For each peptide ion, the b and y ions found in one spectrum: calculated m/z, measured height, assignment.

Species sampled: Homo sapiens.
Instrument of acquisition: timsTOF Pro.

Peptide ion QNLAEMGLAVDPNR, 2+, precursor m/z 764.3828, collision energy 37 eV
289.162	58	y2
386.215	81	y3
427.230	49	b4
501.242	100	y4
556.273	27	b5
600.310	36	y5
671.347	71	y6
687.313	39	b6
784.431	7	y7
841.453	44	y8
857.419	57	b8
928.456	29	b9
972.493	30	y9
1101.536	14	y10
1142.551	45	b11
1172.573	18	y11
1285.657	41	y12

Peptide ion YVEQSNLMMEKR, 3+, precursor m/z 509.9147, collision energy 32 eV
303.214	60	y2
432.257	100	y3
504.752	91	y8++
563.297	98	y4
607.272	96	b5
633.302	72	y10++
677.312	63	b11++
694.337	40	y5
721.315	38	b6
807.422	58	y6
921.464	93	y7
1008.497	26	y8
1136.555	62	y9

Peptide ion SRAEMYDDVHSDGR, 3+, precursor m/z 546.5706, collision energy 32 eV
335.667	22	y6++
347.167	44	y3
434.199	100	y4
571.258	22	y5
575.261	55	b5
670.327	11	y6
785.354	14	y7
853.351	47	b7
900.381	21	y8
968.378	11	b8
1063.444	31	y9
1067.446	11	b9

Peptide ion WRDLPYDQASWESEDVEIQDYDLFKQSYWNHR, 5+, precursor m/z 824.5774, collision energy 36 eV
343.188	50	b2
426.221	53	y3
458.215	65	b3
537.754	60	b8++
559.778	66	y8++
571.299	58	b4
573.272	62	b9++
616.788	63	b10++
709.828	36	b11++
775.363	14	y5
831.415	42	b6
886.413	38	y13++
939.900	42	b15++
946.442	64	b7
950.442	64	y14++
989.434	95	b16++
990.454	15	y7
1006.984	14	y15++
1071.506	64	y16++
1074.500	49	b8
1121.040	100	y17++
1178.553	53	y18++
1232.569	27	b10
1656.792	27	y12

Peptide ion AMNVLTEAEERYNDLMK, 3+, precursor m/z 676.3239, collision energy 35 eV
278.153	66	y2
317.128	62	b3
391.237	57	y3
416.196	37	b4
620.307	37	y5
634.801	47	y10++
699.322	61	y11++
749.846	58	y12++
783.371	10	y6
806.388	65	y13++
855.922	39	y14++
912.943	100	y15++
978.464	28	y16++
1068.514	33	y8